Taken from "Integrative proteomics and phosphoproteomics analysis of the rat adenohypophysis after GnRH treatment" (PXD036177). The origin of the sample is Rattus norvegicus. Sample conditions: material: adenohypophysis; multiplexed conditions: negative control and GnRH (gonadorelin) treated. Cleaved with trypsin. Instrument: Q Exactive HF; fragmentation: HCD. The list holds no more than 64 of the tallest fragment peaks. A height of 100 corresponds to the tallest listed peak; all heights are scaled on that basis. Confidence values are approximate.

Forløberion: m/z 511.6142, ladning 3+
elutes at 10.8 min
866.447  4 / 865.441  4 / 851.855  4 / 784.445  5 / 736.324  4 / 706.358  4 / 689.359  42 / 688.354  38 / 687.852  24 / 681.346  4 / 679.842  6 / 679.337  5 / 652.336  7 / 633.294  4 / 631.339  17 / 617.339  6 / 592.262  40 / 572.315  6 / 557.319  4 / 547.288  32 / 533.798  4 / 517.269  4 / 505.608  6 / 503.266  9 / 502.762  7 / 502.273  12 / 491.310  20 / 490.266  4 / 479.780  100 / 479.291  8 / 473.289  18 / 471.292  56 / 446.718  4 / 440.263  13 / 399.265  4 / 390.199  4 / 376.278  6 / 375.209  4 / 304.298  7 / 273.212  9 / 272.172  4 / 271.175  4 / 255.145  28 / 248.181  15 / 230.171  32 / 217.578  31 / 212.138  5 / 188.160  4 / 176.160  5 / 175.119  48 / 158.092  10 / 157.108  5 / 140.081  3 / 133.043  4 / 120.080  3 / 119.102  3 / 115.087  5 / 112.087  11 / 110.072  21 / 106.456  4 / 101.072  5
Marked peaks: y1 = 175.119, y2 = 272.172, y4 = 440.263, y5^2 = 399.265, y7^2 = 471.292, y9^2 = 572.315, b1 = 390.199, b3 = 592.262, b5 = 736.324, b6^2 = 547.288, b8^2 = 631.339, y1-18 = 157.108, y1-17 = 158.092, y2-17 = 255.145, parent-18^3 = 505.608, imm R-17 = 112.087, imm C(cam) = 133.043, whole tag = 230.171
Best hit: [TMT6plex]-C[Carbamidomethyl]SDGSK[TMT6plex]PAPR
Posterior probability: 0.99
Chemical formula: C58[13C]8H111N17[15N]2O20S
Calculated monoisotopic mass: 1531.8183 Da
Cleavages seen: 6 of 9
Residues whose order the peaks leave open: S2-D3, G4-S5, P7-A8